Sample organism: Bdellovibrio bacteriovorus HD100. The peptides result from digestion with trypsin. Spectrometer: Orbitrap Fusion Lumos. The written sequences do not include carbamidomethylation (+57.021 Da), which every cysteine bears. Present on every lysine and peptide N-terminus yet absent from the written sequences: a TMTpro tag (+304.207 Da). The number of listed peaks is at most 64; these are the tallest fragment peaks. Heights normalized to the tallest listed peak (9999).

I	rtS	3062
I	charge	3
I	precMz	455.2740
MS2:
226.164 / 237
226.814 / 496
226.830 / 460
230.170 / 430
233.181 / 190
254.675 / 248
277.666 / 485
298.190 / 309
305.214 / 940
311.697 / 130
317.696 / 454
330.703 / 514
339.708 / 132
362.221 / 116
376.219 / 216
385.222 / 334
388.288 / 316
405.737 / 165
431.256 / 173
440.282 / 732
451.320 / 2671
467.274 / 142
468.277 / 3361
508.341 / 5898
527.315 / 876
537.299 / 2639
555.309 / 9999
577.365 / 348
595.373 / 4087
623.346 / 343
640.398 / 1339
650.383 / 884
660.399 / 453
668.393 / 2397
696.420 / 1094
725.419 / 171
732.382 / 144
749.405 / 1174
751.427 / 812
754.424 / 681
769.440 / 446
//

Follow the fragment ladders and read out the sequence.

Precursor: m/z 455.2740; charge: 3+; neutral mass: 1362.800 Da.

y ladder (C-terminus first), start = water + proton (19.018):
y1 451.320: +432.302 = K(+304.21)
y2 508.341: +57.021 = G
y3 595.373: +87.032 = S
y4 696.420: +101.047 = T
Subtract the last y ion from the whole peptide (MH+): 667.39 = a gap, not read here

Beginning at a proton (1.007), read the b ions from the N-terminus:
b1 468.277: +467.270 = Y with the terminal +304.21
b2 555.309: +87.032 = S
b3 668.393: +113.084 = L/I
b4 769.440: +101.047 = T
From the final b ion to the full peptide (MH+, water subtracted): 576.36 = a gap, not read here

YSITSGK, calculated mass 1362.800 Da, is the peptide that was matched. The ladders do not distinguish L from I.

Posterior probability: 99%
Fragment annotation:
555.309 b2
508.341 y2
595.373 y3
468.277 b1
451.320 y1
537.299 b2-18
668.393 b3
640.398 a3
696.420 y4
305.214 intact tag
650.383 b3-18
527.315 a2
751.427 b4-18
440.282 a1
769.440 b4
577.365 y3-18
298.190 y3^2
254.675 y2^2
226.164 y1^2
339.708 y4-18^2